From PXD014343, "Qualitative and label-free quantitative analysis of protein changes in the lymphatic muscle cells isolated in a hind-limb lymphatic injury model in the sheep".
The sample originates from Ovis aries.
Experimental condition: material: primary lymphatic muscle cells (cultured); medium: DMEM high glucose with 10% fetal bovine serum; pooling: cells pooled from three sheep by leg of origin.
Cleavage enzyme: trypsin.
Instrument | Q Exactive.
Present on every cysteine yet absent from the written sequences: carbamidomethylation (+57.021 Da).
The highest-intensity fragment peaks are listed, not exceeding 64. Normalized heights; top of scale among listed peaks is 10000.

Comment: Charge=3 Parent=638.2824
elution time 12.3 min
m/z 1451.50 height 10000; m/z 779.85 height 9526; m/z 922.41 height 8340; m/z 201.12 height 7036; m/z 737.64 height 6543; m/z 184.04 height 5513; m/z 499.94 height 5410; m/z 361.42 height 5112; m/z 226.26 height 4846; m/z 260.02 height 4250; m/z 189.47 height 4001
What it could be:
1. GEAPWDPDPWETEDLR | low, 60%
2. something else | low, 40%
Observed mass: 1911.825 Da
Interpreted peaks: y12++ at 779.85